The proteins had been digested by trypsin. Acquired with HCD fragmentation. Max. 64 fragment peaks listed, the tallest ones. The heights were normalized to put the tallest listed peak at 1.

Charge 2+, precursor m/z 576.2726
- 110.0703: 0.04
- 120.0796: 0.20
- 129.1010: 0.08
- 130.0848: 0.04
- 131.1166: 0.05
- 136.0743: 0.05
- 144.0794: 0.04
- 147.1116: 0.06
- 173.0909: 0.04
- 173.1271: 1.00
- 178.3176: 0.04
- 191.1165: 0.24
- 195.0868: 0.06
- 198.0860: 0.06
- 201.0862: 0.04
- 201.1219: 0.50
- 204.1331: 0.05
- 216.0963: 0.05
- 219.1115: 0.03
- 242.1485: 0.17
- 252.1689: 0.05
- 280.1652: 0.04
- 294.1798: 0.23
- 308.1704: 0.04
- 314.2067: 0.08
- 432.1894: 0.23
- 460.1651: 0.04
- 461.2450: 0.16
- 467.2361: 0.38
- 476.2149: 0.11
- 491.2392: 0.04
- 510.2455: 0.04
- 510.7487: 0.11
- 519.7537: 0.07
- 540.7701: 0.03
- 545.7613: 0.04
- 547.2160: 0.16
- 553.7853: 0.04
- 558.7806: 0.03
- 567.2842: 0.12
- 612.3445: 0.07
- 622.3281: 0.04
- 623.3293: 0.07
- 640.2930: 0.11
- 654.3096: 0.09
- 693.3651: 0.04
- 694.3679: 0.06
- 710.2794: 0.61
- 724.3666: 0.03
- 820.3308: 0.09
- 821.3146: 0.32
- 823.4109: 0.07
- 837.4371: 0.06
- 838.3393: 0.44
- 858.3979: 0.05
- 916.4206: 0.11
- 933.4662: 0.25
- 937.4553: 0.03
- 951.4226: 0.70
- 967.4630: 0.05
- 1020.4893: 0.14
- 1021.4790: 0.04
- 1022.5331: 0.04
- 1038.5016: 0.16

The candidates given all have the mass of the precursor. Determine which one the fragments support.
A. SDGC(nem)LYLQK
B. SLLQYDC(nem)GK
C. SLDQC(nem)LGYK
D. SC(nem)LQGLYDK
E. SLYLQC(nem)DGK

B, peptide SLLQYDC(nem)GK. Series b and y, matched ions: 1 for A, 10 for B, 4 for C, 1 for D and 6 for E.

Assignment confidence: very strong
Ion assignments: {"y1-H2O": 129.1010, "y1-NH3": 130.0848, "Y immonium": 136.0743, "y1": 147.1116, "a2": 173.1271, "b2": 201.1219, "y2": 204.1331, "internal-LQ": 242.1485, "b3": 314.2067, "y3": 432.1894, "y7²⁺": 476.2149, "y4": 547.2160, "y5": 710.2794, "y6-H2O": 820.3308, "y6-NH3": 821.3146, "y6": 838.3393, "y7": 951.4226}